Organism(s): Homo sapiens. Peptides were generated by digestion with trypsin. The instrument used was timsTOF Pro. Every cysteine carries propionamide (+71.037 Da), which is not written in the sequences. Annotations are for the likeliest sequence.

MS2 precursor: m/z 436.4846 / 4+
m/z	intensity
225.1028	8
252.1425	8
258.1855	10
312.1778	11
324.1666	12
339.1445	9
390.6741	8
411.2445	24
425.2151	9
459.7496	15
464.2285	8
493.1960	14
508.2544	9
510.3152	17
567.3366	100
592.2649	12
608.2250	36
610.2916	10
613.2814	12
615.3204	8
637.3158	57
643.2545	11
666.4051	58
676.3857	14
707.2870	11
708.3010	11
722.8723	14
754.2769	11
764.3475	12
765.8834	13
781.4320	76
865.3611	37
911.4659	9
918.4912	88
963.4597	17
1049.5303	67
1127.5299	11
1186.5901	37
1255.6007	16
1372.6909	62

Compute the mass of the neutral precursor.
By the relation M = (m/z − 1.00728) × 4, M is 1741.909 Da.

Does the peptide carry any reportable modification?
No modification to report.

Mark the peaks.
312.18 (y2) | 411.24 (y3) | 510.32 (y4) | 567.34 (y5) | 666.41 (y6) | 781.43 (y7) | 918.49 (y8) | 459.75 (y8 2+) | 1049.53 (y9) | 1186.59 (y10) | 637.32 (y11 2+) | 425.22 (y11 3+) | 1372.69 (y12) | 765.88 (y14 2+) | 1255.60 (y11-H2O) | 324.17 (internal VSH) | 493.20 (internal SHMH)

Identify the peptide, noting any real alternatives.
- LVSAVSHMHDVGVVHR	99%